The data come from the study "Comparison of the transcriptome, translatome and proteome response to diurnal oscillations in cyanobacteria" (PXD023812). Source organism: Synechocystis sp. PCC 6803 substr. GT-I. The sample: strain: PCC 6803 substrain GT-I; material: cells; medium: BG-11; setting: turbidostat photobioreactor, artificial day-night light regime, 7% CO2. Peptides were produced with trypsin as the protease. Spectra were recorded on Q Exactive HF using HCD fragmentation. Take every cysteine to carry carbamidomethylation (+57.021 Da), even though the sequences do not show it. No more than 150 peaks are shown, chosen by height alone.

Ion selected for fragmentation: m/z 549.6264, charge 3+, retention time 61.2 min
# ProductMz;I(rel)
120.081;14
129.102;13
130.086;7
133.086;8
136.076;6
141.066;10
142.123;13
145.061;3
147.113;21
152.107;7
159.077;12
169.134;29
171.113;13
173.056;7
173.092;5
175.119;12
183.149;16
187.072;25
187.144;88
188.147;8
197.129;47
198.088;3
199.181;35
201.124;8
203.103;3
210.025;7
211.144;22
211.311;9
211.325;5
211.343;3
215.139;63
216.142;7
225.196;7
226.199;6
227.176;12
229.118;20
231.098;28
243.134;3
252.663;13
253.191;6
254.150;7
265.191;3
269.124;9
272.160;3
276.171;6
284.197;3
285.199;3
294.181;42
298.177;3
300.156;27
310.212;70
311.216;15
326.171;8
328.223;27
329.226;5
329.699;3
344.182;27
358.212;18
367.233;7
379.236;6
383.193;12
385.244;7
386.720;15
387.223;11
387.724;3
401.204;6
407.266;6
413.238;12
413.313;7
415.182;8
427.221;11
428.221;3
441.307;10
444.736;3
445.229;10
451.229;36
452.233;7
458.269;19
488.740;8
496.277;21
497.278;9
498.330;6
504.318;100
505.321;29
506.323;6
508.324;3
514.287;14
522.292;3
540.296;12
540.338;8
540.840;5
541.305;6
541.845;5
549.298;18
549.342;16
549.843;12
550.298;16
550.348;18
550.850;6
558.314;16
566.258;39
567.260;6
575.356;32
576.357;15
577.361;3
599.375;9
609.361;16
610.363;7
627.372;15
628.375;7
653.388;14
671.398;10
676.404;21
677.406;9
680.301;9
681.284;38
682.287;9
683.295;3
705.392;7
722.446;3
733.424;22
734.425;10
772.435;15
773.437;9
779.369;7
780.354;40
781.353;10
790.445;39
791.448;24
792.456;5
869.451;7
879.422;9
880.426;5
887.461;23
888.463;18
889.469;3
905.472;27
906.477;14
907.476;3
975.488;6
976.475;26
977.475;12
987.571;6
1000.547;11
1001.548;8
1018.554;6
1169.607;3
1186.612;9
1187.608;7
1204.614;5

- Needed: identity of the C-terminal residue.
  It is arginine (R).

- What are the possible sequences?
  TITELLPVVDN[Deamidated]FER - 0.98

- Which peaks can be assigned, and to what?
  - y1, 175.119
- y3, 451.229
- y4, 566.258
- y5, 681.284
- y6, 780.354
- y7, 879.422
- y8, 976.475
- y8++, 488.740
- b2, 215.139
- b4, 445.229
- b5, 558.314
- b6, 671.398
- b2-H2O, 197.129
- b3-H2O, 298.177
- b4-H2O, 427.221
- b6-H2O, 653.388
- a2, 187.144
- int. LPV, 310.212
- int. ITE-H2O, 326.171
- int. ITE, 344.182
- immonium F, 120.081
- a2 13C, 188.147
- b2 13C, 216.142
- int. LPV 13C, 311.216
- b4-H2O 13C, 428.221
- y3 13C, 452.233
- y4 13C, 567.260
- y5 13C, 682.287
- y5 13C2, 683.295
- y6 13C, 781.353
- y7 13C, 880.426
- y8 13C, 977.475

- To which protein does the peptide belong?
  Protein GrpE (grpE, Q59978), residues 129 to 142.

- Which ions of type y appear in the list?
  y1, y3, y4, y5, y6, y7 and y8.

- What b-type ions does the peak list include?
  b2, b4, b5 and b6.